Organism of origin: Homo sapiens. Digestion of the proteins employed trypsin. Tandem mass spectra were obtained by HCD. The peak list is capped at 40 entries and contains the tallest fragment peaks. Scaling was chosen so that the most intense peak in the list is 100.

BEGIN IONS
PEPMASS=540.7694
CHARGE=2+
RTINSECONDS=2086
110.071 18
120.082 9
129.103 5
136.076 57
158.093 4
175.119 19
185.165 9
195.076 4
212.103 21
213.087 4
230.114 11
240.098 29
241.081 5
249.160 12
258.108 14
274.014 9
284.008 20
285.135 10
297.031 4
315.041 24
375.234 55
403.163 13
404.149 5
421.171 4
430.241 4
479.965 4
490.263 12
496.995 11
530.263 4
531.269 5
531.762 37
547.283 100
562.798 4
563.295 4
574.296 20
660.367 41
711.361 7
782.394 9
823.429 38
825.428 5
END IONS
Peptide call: QEYLGN[Deamidated]SLR
How sure: 99%
Modifications: deamidation on N6; Formula: C46H73N13O17; Calculated mass: 1079.5247 Da; Precursor error: -0.5 ppm; From protein: tRNA-queuosine alpha-mannosyltransferase (GTDC1, Q4AE62); Protein positions: 233-241; Stretches of unproven order: Q1-E2, S7-L8
Fragment annotation: y1 175.119 | y3 375.234 | y4 490.263 | y5 547.283 | y6 660.367 | y7 823.429 | b2 258.108 | b3 421.171 | y1-NH3 158.093 | b2-H2O 240.098 | b2-NH3 241.081 | b3-H2O 403.163 | b3-NH3 404.149 | a2 230.114 | parent-H2O 2+ 531.762 | Imm-Y 136.076